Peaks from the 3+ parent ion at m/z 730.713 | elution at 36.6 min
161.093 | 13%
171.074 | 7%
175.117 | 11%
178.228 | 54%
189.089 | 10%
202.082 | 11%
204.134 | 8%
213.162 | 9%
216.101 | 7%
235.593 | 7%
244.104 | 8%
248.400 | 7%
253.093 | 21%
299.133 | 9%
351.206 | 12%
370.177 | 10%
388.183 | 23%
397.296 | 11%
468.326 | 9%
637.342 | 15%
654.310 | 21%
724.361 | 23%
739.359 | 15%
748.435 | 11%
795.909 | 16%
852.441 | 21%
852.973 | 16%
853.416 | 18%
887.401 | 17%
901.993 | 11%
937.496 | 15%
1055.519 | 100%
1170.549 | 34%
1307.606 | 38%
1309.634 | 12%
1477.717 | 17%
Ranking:
1) TSQAVIIAVHDPAYSGGATFGK, confident
Mods: none
Calculated mass: 2189.1117 Da
Protein match: Uncharacterized protein (I4F81_010283, A0ACC3CD80)
Position in protein: 105-126
Annotation: 204.134 = y2+, 351.206 = y3+, 637.342 = y7+, 724.361 = y8+, 1055.519 = y11+, 1170.549 = y12+, 1307.606 = y13+, 654.310 = y13++, 1477.717 = y15+, 739.359 = y15++, 795.909 = y16++, 852.441 = y17++, 901.993 = y18++, 937.496 = y19++, 189.089 = b2+, 388.183 = b4+, 171.074 = b2-H2O+, 299.133 = b3-H2O+, 370.177 = b4-H2O+, 161.093 = a2+, 202.082 = int. SGG, 213.162 = int. VI, 216.101 = int. SQ, 253.093 = int. HD

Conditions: The sample was taken from Pyropia haitanensis. Sample details: material: thalli; treatment: hydrated (control). Protease used: trypsin. MS/MS on Orbitrap Fusion Lumos, fragmentation by HCD.